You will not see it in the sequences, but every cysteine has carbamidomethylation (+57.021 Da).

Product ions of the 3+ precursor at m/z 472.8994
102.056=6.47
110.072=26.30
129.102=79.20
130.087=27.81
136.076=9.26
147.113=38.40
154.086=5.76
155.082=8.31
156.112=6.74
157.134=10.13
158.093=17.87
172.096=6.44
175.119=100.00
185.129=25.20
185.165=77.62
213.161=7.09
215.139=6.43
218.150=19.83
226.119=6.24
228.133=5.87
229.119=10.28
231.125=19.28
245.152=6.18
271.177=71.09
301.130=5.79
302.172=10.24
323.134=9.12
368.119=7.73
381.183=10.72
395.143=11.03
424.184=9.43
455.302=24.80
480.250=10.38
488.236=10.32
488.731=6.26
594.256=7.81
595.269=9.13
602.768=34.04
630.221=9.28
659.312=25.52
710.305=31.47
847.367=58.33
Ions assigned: imm. H at 110.072, y1-H2O at 129.102, y1-NH3 at 130.087, y1 at 147.113, a2 at 185.165, b2 at 213.161, y2 at 218.150, int(IN) at 228.133, int(HDD) at 368.119, y3 at 381.183, y7^2 at 424.184, y4 at 480.250, y8^2 at 488.236, y10-NH3^2 at 594.256, y5 at 595.269, y10^2 at 602.768, y11^2 at 659.312, y6 at 710.305, y7 at 847.367
What it could be:
#1 VINDKHDDVM[Dioxidation]AK, probability 90%
Modified residues: dioxidation on M10; Chemical formula: C58H97N17O22S; Error: +3.4 ppm; Intensity explained: 56%; Bonds covered: 10 of 11; Source protein: 26S proteasome non-ATPase regulatory subunit 1 (PSMD1, Q99460)

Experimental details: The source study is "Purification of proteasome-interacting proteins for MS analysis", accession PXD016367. Source organism: Homo sapiens. Sample details: strain: HCT116; material: cells; genotype: PSMD6-EGFP-3xFLAG knock-in (homozygous); treatment: formaldehyde cross-linking 0.2%; extract: anti-FLAG pull-down, FLAG peptide elution. Proteins were cut into peptides with trypsin. Fragmentation was carried out by HCD, with Q Exactive as the instrument.